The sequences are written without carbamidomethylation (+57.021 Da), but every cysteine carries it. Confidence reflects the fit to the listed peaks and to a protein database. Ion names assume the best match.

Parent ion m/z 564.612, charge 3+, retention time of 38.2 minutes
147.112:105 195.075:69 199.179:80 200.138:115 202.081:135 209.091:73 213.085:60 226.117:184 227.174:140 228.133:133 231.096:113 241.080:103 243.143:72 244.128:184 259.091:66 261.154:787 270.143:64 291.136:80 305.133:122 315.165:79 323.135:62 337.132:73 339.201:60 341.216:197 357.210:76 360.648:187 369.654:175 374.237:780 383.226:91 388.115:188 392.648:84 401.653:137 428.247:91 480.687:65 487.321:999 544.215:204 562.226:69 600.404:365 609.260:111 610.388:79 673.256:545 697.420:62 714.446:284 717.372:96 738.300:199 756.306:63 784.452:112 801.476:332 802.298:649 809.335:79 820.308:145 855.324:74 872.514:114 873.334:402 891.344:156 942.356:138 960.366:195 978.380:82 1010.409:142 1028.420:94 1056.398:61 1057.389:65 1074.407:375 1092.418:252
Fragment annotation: y1 147.11; y2 261.15; y3 374.24; y4 487.32; y5 600.40; y6 714.45; y7 801.48; y8 872.51; y12++ 717.37; b2 259.09; b4 562.23; b6 820.31; b7 891.34; b8 978.38; b9 1092.42; y2-H2O 243.14; y2-NH3 244.13; y3-NH3 357.21; y6-NH3 697.42; y7-NH3 784.45; y8-NH3++ 428.25; b2-H2O 241.08; b3-H2O 388.12; b4-H2O 544.22; b5-H2O 673.26; b5-H2O++ 337.13; b6-CH4SO 756.31; b6-H2O 802.30; b6-H2O++ 401.65; b7-H2O 873.33; b8-H2O 960.37; b8-H2O++ 480.69; b9-CH4SO 1028.42; b9-H2O 1074.41; a2 231.10; int. IL-CO 199.18; int. NI-CO 200.14; int. SN 202.08; int. IL 227.17; int. NI 228.13; int. SNI 315.17; int. NIL 341.22
Leading candidate: EEM(ox)REEASNILLNK
Match probability: 0.99
Also possible: none found
Formula: C69H118N20O27S
Calculated mass: 1690.8196 Da
Matched intensity: 80%
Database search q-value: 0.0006
Species: Mus musculus
Observed mass: 1690.814 Da

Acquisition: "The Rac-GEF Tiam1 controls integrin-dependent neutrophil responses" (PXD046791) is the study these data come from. Species sampled: Mus musculus. Sample conditions: material: neutrophils; treatment: fMLP; bait GST-Rac1-G15A; extract: GST-Rac1-G15A pull-down, high-pH reversed-phase fractions. Protease: trypsin. Spectra from Orbitrap Fusion Lumos, fragmentation method HCD.